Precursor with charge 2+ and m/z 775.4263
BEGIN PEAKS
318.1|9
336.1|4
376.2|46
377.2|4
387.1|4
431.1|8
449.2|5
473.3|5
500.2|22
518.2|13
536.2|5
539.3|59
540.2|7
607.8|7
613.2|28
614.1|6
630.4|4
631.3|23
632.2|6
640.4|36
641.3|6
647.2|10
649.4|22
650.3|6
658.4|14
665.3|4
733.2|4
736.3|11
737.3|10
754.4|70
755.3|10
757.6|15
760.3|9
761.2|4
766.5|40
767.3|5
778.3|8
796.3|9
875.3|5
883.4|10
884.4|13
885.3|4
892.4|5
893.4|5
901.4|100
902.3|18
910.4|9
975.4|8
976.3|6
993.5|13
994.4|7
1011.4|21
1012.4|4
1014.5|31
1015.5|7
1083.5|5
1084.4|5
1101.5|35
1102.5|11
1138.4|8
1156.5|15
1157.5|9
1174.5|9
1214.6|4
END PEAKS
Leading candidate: YATLSLFNTYK[+229.1629]
ID confidence: very high
Precursor error: -0.7 ppm
Bond coverage: 9 of 10
Protein: Protein PRRC2C (PRRC2C, Q9Y520)
Position in protein: 17-27
Organism: Homo sapiens
Precursor neutral mass: 1548.838 Da
Fragment assignments: 318.1 = b(3)-H2O, 336.1 = b(3), 376.2 = y(1), 377.2 = y(1) 13C, 431.1 = b(4)-H2O, 449.2 = b(4), 518.2 = b(5)-H2O, 536.2 = b(5), 539.3 = y(2), 540.2 = y(2) 13C, 607.8 = y(8)^2+, 631.3 = b(6)-H2O, 632.2 = b(6)-H2O 13C, 640.4 = y(3), 641.3 = y(3) 13C, 649.4 = b(6), 650.3 = b(6) 13C, 658.4 = y(9)^2+, 736.3 = y(4)-H2O, 754.4 = y(4), 755.3 = y(4) 13C, 766.5 = prec-H2O^2+, 778.3 = b(7)-H2O, 796.3 = b(7), 883.4 = y(5)-H2O, 884.4 = y(5)-NH3, 885.3 = y(5)-NH3 13C, 892.4 = b(8)-H2O, 901.4 = y(5), 902.3 = y(5) 13C, 910.4 = b(8), 993.5 = b(9)-H2O, 1011.4 = b(9), 1012.4 = b(9) 13C, 1014.5 = y(6), 1015.5 = y(6) 13C, 1083.5 = y(7)-H2O, 1101.5 = y(7), 1102.5 = y(7) 13C, 1156.5 = b(10)-H2O, 1174.5 = b(10), 1214.6 = y(8)

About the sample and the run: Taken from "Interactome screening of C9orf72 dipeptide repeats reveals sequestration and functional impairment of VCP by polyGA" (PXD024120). Taxonomy: Homo sapiens. The study maps the proximity interactomes of the five C9orf72 dipeptide repeat proteins (polyGA, polyGR, polyPR, polyPA, polyGP; 125 repeats) fused to BioID2 and overexpressed in HEK293T cells, compared with BioID2 alone. Biotinylated proteins were pulled down with streptavidin and quantified in triplicate by TMT multiplexing, and the polyGA–VCP interaction was followed up. The sample: strain: HEK293T; material: cells; extract: streptavidin pull-down of biotinylated proteins; mixed conditions: BioID2 alone, BioID2-polyGP, -polyGA, -polyPA, -polyGR, -polyPR, pools. Proteolysis was carried out with trypsin. Acquired on Orbitrap Fusion Lumos with CID. Fragment m/z values are accurate only to about 0.5.